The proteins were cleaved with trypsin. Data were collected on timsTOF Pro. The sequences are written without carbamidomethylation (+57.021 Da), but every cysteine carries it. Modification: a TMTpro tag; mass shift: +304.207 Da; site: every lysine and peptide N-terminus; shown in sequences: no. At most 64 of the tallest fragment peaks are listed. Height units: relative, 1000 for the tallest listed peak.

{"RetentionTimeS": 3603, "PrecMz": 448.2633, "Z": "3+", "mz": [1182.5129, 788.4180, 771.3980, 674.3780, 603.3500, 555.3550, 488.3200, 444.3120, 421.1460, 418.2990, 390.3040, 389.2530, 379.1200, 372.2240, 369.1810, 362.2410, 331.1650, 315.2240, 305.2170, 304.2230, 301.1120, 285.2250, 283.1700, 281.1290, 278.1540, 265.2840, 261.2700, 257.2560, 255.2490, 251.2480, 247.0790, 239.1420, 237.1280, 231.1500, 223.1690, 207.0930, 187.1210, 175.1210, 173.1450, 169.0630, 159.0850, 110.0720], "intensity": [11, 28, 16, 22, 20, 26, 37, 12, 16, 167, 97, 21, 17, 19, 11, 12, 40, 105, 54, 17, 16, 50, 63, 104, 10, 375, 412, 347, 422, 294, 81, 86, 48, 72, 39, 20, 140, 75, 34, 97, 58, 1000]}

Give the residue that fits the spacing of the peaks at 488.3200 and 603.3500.
Subtraction gives 115.0300, which matches the residue mass of aspartate (D) (115.0269).

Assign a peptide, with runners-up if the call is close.
IHNADVTLR
Estimated probability: 0.99

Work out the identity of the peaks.
- 110.0720: immonium H
- 175.1210: y1
- 301.1120: int(NAD)
- 305.2170: intact tag
- 372.2240: y3-NH3
- 389.2530: y3
- 390.3040: a1
- 418.2990: b1
- 488.3200: y4
- 555.3550: b2
- 603.3500: y5
- 674.3780: y6
- 771.3980: y7-NH3
- 788.4180: y7